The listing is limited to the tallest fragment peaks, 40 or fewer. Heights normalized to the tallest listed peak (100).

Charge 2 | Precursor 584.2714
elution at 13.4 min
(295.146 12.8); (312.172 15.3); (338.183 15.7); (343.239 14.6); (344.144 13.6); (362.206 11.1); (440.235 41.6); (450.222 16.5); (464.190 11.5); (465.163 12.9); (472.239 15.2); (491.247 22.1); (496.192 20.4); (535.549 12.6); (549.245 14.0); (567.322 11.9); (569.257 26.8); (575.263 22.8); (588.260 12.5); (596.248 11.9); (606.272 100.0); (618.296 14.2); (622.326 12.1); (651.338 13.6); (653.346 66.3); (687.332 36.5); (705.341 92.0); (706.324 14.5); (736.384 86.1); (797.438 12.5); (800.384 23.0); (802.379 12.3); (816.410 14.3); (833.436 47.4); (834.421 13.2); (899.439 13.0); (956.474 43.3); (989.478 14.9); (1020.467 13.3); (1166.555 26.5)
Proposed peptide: FGYM[Oxidation]NVQHR
Match probability: 0.99
Formula: C51H74N16O14S | Precursor error: -0.7 ppm | Share of listed intensity explained: 29% | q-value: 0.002 | Observed mass: 1166.528 Da | Order not shown by the fragments: G2-Y3, N5-V6, Q7-R9
Peaks accounted for: 440.235: y(3), 653.346: y(5), 800.384: y(6), 1020.467: y(8), 736.384: y(6)-CH4SO, 956.474: y(8)-CH4SO, 575.263: p-H2O++
Likely interfering peptide: ADFKVDENTK (2+), giving 491.247: y(4), 606.272: y(5), 705.341: y(6), 833.436: y(7)

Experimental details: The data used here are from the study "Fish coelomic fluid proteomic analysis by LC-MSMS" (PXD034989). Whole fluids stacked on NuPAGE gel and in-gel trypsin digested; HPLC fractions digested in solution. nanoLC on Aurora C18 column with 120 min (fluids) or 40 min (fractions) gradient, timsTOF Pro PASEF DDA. Cleavage enzyme: trypsin. Instrument = timsTOF Pro.